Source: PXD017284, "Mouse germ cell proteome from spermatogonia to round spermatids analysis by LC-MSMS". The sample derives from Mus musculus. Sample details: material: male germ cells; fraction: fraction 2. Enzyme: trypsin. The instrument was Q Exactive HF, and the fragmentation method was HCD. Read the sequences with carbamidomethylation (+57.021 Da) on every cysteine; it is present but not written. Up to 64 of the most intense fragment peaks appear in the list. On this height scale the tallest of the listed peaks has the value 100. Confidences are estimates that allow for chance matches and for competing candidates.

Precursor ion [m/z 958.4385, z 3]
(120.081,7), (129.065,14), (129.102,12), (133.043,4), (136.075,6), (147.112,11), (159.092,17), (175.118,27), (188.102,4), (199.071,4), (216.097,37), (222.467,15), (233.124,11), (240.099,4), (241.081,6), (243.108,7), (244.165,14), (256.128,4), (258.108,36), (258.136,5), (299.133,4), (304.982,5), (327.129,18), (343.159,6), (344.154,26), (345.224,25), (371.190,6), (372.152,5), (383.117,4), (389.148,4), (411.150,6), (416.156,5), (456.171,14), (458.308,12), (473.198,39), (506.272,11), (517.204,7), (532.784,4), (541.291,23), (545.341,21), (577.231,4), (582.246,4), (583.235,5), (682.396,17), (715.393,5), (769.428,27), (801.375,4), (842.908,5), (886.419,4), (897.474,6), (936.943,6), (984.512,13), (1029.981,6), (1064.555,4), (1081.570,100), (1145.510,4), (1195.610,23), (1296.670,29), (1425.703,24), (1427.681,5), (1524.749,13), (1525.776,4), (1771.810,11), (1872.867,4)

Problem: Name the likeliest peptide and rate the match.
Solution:
1. TNQEINDWTSCVETNPSQSHSLGIR (very high)

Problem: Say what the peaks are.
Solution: immonium C(cam) (133.043), immonium W (159.092), y1 (175.118), a2 (188.102), b2-17 (199.071), b2 (216.097), internal QE-18 (240.099), internal NQ (243.108), internal QE (258.108), internal NPS (299.133), b3-17 (327.129), internal IND (343.159), b3 (344.154), y3 (345.224), internal QEI (371.190), internal NQE (372.152), internal CVE (389.148), internal NDW (416.156), b4-17 (456.171), y4 (458.308), b4 (473.198), internal NDWT (517.204), y10-17^2+ (532.784), y10^2+ (541.291), y5 (545.341), y6 (682.396), y7 (769.428), y15^2+ (842.908), y16^2+ (886.419), y8 (897.474), y17^2+ (936.943), y9 (984.512), y18^2+ (1029.981), y10-17 (1064.555), y10 (1081.570), y11 (1195.610), y12 (1296.670), y13 (1425.703), y16 (1771.810), y17 (1872.867)

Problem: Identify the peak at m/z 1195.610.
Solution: The ion y11 accounts for m/z 1195.610: the last 11 residues (NPSQSHSLGIR), charge 1+.

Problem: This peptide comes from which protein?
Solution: Elongator complex protein 2 (Elp2, Q91WG4), residues 757 to 781.

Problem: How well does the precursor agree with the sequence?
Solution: -3.8 ppm, based on a calculated m/z of 958.4421.